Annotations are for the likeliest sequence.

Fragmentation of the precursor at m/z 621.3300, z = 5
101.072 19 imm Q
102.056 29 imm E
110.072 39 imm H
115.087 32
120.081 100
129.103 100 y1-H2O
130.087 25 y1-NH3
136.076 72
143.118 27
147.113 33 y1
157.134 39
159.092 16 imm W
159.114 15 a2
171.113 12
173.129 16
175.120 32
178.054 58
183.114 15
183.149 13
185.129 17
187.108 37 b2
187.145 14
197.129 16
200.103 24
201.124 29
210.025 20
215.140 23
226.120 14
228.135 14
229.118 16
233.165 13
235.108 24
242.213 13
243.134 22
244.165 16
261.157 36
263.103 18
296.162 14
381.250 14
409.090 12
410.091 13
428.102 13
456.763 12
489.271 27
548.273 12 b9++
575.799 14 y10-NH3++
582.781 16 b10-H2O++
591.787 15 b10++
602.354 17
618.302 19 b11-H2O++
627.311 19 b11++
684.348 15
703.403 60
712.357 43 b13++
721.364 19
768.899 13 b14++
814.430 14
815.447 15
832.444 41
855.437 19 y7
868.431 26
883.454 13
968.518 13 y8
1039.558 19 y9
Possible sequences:
1. SVVWDRNHTSALGLLDVAQALEQNHSLK isolated at M+1	0.90
Modified residues: none
From protein: Capping protein, Arp2/3 and myosin-I linker protein 2 (CARMIL2, Q6F5E8)
Precursor neutral mass: 3101.614 Da (M+1 peak)

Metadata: The sample is from Homo sapiens. Recorded for this sample: material: peripheral blood mononuclear cells; treatment: untreated control; extract: nuclear proteins; method: Q Exactive LC-MS/MS. Digestion of the proteins employed trypsin. The peptide ions were fragmented by HCD.